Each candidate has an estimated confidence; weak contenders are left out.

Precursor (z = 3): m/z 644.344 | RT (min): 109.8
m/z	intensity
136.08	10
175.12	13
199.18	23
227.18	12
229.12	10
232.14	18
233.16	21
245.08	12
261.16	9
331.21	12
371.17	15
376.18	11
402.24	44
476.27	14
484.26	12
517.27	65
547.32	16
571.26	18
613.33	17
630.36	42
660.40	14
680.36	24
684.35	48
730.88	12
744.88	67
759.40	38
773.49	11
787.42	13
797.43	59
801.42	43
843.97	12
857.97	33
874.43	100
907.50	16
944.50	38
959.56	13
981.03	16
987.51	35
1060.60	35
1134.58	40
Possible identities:
#1 KNAPC[Carbamidomethyl]LIFIDEIDAVGR (confidence 90%)
Chemical formula: C85H139N23O26S; Share of listed intensity explained: 67%; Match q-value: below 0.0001; Taxon: Bacillus atrophaeus
Assigned peaks:
ion	m/z
y1 +R	175.12
y2 +G	232.14
y3 +V	331.21
y4 +A	402.24
y5 +D	517.27
y6 +I	630.36
y7 +E	759.40
y8 +D	874.43
y9 +I	987.51
y10 +F	1134.58
b5	571.26
b6 +L	684.35
b7 +I	797.43
b8 +F	944.50
y6-NH3	613.33
internal LI-CO	199.18
internal LI	227.18
internal ID	229.12
internal IF-CO	233.16
internal DE	245.08
internal IF	261.16
internal PC[Carbamidomethyl]L	371.17
internal FID	376.18
internal PC[Carbamidomethyl]LI	484.26

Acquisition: The sample was sourced from Bacillus atrophaeus ATCC 9372. The sample: strain: ATCC 9372; material: spores; extract: SDS-PAGE single band, trypsin digest. Protease used: trypsin. The instrument used was Q Exactive HF.